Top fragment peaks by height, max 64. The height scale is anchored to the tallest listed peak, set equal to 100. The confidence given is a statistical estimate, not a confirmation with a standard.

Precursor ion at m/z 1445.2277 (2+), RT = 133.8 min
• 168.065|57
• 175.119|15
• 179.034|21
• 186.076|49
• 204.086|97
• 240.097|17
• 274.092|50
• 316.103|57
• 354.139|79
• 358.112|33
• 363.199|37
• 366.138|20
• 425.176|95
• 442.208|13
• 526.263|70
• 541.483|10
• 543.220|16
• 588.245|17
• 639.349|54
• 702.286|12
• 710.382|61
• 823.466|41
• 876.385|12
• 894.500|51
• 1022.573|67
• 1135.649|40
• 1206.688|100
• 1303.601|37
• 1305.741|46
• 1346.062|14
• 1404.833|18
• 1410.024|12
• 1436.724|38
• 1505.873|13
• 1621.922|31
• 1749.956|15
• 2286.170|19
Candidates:
  QQNAYGGFSSTQDTVVALQALALYSTR (confidence 99%)
Calculated mass: 2888.4305 Da
Precursor error: +3.6 ppm
Share of listed intensity explained: 62%
Bonds covered: 14 of 26
Observed mass: 2888.441 Da
Peak identities:
ion	m/z
y1	175.119
y3	363.199
y4	526.263
y5	639.349
y6	710.382
y7	823.466
y8	894.500
y9	1022.573
y10	1135.649
y11	1206.688
y12	1305.741
y13	1404.833
y14	1505.873
b4	442.208
b2-NH3	240.097
b3-NH3	354.139
b4-NH3	425.176
b5-NH3	588.245
b7-NH3	702.286
parent-NH3^2+	1436.724

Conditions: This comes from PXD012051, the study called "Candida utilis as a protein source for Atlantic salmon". Species: Salmo salar. The sample: material: blood plasma. Digestion: trypsin. MS used: Q Exactive.